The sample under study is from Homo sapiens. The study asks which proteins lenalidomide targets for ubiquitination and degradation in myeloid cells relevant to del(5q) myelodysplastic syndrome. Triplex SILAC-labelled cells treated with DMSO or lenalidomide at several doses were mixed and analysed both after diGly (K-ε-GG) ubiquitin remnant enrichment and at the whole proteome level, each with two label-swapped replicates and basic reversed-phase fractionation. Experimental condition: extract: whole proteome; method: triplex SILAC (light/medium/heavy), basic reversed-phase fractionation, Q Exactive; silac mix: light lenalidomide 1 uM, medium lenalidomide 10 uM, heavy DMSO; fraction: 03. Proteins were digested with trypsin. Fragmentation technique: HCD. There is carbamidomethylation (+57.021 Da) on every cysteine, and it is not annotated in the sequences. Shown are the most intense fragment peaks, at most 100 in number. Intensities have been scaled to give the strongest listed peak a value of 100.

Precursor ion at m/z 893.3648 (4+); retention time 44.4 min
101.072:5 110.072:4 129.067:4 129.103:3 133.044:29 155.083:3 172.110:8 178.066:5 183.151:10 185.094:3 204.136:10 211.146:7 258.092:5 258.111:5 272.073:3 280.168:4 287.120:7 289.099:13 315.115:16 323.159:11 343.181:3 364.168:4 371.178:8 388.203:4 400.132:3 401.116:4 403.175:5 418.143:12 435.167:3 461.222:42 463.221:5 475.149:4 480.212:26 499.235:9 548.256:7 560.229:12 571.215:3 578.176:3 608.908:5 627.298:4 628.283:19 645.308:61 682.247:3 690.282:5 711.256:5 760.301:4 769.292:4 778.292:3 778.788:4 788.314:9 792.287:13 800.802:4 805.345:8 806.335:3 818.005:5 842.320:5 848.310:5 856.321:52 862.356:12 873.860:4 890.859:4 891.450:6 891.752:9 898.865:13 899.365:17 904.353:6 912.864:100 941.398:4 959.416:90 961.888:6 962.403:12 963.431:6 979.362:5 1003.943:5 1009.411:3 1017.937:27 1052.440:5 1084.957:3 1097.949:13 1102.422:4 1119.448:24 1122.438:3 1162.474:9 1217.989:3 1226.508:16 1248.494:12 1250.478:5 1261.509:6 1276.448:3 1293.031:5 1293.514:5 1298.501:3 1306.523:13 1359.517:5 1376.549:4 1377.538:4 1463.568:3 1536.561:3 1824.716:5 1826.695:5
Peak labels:
y2 +GK 204.136
y3 +C 364.168
y4 +P 461.222
y5 +S 548.256
y6 +P 645.308
y6^2 323.159
y7 +C 805.345
y7^2 403.175
y8 +G 862.356
y9 +P 959.416
y9^2 480.212
y10 +C 1119.448
y10^2 560.229
y11 +E 1248.494
y12 +Q 1376.549
y13 +C 1536.561
y15^2 +PL 873.860
b5 690.282
b7 +CE 979.362
b9 +CH 1276.448
b10^2 +S 682.247
b12^2 +GY 792.287
b13^2 +Q 856.321
b13^3 571.215
b14 +L 1824.716
b14^2 912.864
b14^3 608.908
b16^2 +PL 1017.937
b17^2 +C 1097.949
b19^2 +QE 1226.508
b19^3 818.005
b20^2 +C 1306.523
b23^2 +PGC 1463.568
y1-18 129.103
y6-18 627.298
y6-17 628.283
y7-17 788.314
y9-18 941.398
y10-17 1102.422
y12-17 1359.517
b14-17^2 904.353
b16-17^2 1009.411
b19-17^2 1217.989
a1 133.044
internal PG 155.083
internal LP-28 183.151
internal PS 185.094
internal LP 211.146
internal CP 258.092
internal QE 258.111
internal CQ 289.099
internal CPG 315.115
internal PLC 371.178
internal CQE-18 400.132
internal CQE 418.143
internal CPGC 475.149
internal PLCQ 499.235
internal CQEC 578.176
imm Q 101.072
imm H 110.072
Top candidate: CRCNVCECHSGYQLPLCQECPGCPSPCGK 0.99
Modified residues: only the fixed ones | Elemental formula: C140H220N46O48S8 | Calculated mass: 3569.3954 Da | Error: +9.7 ppm | Share of listed intensity explained: 79% | Bonds covered: 19 of 28 | Protein's organism: Homo sapiens | Observed mass: 3569.430 Da | Order not fixed by the main ion series: C1-V5, C6-E7, C8-H9, G11-Y12, P15-L16, G28-K29